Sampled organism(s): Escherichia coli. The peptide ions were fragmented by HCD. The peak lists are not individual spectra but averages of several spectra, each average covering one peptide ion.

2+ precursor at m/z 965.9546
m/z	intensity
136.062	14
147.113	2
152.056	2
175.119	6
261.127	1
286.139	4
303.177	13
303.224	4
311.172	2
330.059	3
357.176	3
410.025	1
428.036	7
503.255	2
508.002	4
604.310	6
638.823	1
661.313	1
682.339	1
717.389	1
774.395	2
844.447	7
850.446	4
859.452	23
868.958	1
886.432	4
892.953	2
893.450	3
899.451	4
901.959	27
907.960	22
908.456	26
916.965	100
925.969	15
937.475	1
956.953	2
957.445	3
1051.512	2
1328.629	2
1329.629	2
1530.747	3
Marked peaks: 175.119 -> y1 +R, 303.177 -> y2 +Q, 503.255 -> y4 +AE, 604.310 -> y5 +T, 717.389 -> y6 +L, 937.475 -> y8 +GY, 1051.512 -> y9 +N, 286.139 -> b3 +DGL, 357.176 -> b4 +A, 638.823 -> y11-H3PO4(2+), 682.339 -> y12-H3PO4(2+), 774.395 -> y14-H3PO4(2+), 859.452 -> y16-H3PO4(2+), 1530.747 -> b15-H3PO4, 916.965 -> precursor-H3PO4(2+), 956.953 -> precursor-H2O(2+), 957.445 -> precursor-NH3(2+)
Possible peptides:
  DGLALSS(ph)RNGYLTAEQR (0.85)
  DGLALS(ph)SRNGYLTAEQR (0.15)
Modified residues: phosphorylation on S7; Molecular formula: C77H128N25O31P; Monoisotopic mass: 1929.8946 Da; Matched intensity: 52%; Protein: Pantothenate synthetase (panC, P31663); Protein's organism: Escherichia coli; Order taken from the database: D1-L3, L5-R8, G10-Y11, A14-E15